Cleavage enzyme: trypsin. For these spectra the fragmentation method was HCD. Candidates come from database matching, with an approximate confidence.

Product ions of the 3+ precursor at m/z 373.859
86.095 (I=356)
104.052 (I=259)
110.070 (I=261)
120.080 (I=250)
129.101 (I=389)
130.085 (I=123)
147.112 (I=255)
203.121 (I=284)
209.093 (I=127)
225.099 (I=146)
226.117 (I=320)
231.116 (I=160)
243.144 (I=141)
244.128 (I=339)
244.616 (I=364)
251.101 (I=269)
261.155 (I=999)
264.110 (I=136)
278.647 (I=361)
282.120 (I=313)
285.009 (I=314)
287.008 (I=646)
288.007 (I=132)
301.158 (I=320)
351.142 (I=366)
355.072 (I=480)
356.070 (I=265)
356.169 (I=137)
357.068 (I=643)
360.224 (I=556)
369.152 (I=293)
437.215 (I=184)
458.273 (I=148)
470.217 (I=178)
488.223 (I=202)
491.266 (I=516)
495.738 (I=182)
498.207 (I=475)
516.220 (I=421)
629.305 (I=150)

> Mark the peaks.
y1: 147.11
y2: 261.16
y3: 360.22
y4: 491.27
b3: 282.12
b4: 369.15
b5: 516.22
b6: 629.31
y1-H2O: 129.10
y1-NH3: 130.09
y2-H2O: 243.14
y2-NH3: 244.13
b3-H2O: 264.11
b4-H2O: 351.14
b5-H2O: 498.21
a5: 488.22
int(MV-CO): 203.12
int(HS): 225.10
int(MV): 231.12
imm L/I: 86.10
imm M: 104.05
imm H: 110.07
imm F: 120.08

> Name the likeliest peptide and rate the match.
SGHSFIMVNK
Estimated confidence: 99%

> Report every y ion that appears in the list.
y1, y2, y3 and y4.

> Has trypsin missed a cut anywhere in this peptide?
The peptide contains none.

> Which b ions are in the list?
b3, b4, b5 and b6.

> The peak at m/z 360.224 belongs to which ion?
That's y3 at m/z 360.224, in other words the last 3 residues (VNK), charge 1+.